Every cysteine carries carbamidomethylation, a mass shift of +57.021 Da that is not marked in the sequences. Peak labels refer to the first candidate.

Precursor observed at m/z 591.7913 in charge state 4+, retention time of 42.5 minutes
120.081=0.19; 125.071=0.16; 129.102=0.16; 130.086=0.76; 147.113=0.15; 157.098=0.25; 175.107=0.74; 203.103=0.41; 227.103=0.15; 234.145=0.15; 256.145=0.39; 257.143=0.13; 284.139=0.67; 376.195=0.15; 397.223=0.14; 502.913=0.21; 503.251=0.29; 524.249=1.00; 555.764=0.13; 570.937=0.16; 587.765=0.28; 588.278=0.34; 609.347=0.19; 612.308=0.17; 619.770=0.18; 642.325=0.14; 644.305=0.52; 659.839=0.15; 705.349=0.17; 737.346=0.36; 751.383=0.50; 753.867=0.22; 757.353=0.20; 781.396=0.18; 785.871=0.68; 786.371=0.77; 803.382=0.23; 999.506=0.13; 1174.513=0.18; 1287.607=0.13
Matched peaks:
786.371,b7-17
751.383,y7
803.382,b7
120.081,Imm-F
781.396,y15^2+
659.839,y13-17^2+
376.195,y7^2+
257.143,a2
Rank 1: HFVGFSQPEQGLNTAPVHGGER
Estimated probability: 60%

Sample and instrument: The study's record names Lathyrus oleraceus and Aspergillus oryzae RIB40. Recorded for this sample: material: aqueous extract of colonized pea; time: 7 days; medium: whole yellow pea (solid-state fermentation). Protein cleavage by trypsin. Run on Orbitrap Exploris 480.